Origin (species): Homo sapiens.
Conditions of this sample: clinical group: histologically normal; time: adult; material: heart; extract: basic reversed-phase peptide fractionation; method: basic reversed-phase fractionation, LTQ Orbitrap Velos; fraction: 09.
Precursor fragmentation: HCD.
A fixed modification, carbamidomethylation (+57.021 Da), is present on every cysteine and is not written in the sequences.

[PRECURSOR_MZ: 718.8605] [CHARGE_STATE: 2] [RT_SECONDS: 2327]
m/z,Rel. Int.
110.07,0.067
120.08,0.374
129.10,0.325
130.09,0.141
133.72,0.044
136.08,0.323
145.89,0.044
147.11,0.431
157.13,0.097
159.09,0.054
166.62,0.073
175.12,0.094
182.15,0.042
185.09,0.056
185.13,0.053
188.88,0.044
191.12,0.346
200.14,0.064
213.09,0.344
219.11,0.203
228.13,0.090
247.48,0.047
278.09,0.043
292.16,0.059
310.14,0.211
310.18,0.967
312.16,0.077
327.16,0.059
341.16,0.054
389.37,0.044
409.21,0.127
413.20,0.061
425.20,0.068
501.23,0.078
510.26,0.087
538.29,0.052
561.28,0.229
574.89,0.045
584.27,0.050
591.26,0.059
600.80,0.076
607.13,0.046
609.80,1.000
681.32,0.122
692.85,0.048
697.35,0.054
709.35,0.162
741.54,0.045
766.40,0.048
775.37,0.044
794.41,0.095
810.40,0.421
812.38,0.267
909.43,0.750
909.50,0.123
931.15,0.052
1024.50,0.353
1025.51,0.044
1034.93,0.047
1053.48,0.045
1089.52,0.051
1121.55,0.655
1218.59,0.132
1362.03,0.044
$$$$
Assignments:
147.11	y1+
310.18	y2+
425.20	y3+
538.29	y4+
709.35	y6+
810.40	y7+
1024.50	y9+
1121.55	y10+
561.28	y10++
1218.59	y11+
609.80	y11++
219.11	b2+
129.10	y1-H2O+
130.09	y1-NH3+
292.16	y2-H2O+
600.80	y11-H2O++
191.12	a2+
185.09	internal PD-CO
200.14	internal NL-CO
213.09	internal PD
228.13	internal NL
310.14	internal PPD
312.16	internal PDV
409.21	internal PPDV
413.20	internal PDVT
510.26	internal PPDVT
584.27	internal PDVTGN
120.08	immonium F
136.08	immonium Y
Best match: AFPPDVTGNLDYK
Posterior probability: 99%
Mods: none
Formula: C66H97N15O21
Theoretical neutral mass: 1435.6983 Da
Precursor mass error: +5.6 ppm
Intensity explained: 72%
Bonds covered: 9 of 12
Precursor neutral mass: 1435.706 Da